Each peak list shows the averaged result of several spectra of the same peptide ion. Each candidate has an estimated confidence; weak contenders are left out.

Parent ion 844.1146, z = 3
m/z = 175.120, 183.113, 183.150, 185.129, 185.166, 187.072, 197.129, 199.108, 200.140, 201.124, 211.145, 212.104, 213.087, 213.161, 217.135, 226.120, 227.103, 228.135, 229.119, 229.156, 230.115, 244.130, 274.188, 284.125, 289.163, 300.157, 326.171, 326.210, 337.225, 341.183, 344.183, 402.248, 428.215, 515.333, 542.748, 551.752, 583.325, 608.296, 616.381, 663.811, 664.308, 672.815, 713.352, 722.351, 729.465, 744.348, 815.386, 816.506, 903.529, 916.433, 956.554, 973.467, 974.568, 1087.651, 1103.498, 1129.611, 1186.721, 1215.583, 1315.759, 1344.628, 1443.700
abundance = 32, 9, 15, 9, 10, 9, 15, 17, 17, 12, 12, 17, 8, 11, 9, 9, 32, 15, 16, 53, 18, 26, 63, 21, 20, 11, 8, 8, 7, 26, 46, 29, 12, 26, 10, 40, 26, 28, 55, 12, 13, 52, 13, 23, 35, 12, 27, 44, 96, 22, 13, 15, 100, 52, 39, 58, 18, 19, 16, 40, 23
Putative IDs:
#1 NINRDMATGEIEVLASSLTIINR (0.99)
Modified residues: none
Chemical formula: C106H184N32O37S
Intensity explained: 63%
Cleavages seen: 16 of 22
Taxon: Escherichia coli
Order taken from the database: N1-I2, N3-M6, G9-E10
Annotation:
175.120 → y(1)
289.163 → y(2)
402.248 → y(3)
515.333 → y(4)
616.381 → y(5)
729.465 → y(6)
903.529 → y(8)
974.568 → y(9)
1087.651 → y(10)
1186.721 → y(11)
1315.759 → y(12)
228.135 → b(2)
744.348 → b(6)
815.386 → b(7)
916.433 → b(8)
551.752 → b(10)^2
1215.583 → b(11)
608.296 → b(11)^2
1344.628 → b(12)
672.815 → b(12)^2
1443.700 → b(13)
722.351 → b(13)^2
956.554 → y(9)-18
542.748 → b(10)-18^2
663.811 → b(12)-18^2
664.308 → b(12)-17^2
713.352 → b(13)-18^2
200.140 → a(2)
183.113 → int SL-18
185.129 → int LA
185.166 → int VL-28
187.072 → int GE
201.124 → int SL
212.104 → int ATG-18
213.161 → int VL
229.119 → int EV
230.115 → int ATG
300.157 → int GEI

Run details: The sample is from Escherichia coli. For these spectra the fragmentation method was HCD.